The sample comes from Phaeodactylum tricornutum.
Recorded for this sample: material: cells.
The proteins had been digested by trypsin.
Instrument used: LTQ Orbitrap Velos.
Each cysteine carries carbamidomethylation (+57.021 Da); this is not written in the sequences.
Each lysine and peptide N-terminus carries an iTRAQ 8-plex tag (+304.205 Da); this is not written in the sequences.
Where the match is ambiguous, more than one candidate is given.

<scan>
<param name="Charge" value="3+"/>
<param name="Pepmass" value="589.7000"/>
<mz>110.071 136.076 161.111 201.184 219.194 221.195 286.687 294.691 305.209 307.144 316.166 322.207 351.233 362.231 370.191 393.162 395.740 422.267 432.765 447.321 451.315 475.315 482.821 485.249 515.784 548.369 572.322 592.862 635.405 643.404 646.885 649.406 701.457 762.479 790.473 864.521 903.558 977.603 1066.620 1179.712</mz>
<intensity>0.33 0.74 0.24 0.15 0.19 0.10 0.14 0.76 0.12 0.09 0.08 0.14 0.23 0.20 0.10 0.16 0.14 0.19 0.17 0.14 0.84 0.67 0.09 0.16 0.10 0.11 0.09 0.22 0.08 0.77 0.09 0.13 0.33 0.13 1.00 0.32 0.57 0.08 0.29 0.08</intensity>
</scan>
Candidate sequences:
1. GLPAFIYLHK (0.99)
Modifications: only the fixed ones
Chemical formula: C72[13C]14H135N19[15N]2O18
Calculated mass: 1766.0704 Da
Cleavages seen: 8 of 9
Protein's organism: Phaeodactylum tricornutum
Neutral mass: 1766.078 Da
Order not fixed by the main ion series: P3-A4
Labelled peaks: 110.07 is Imm-H, 136.08 is Imm-Y, 294.69 is y2^2, 305.21 is whole tag, 316.17 is int. PAF, 351.23 is y3^2, 362.23 is b1, 432.77 is y4^2, 447.32 is a2, 451.32 is y1, 475.32 is b2, 643.40 is b4, 646.89 is y8^2, 701.46 is y3, 762.48 is a5, 790.47 is b5, 864.52 is y4, 903.56 is b6, 977.60 is y5, 1066.62 is b7, 1179.71 is b8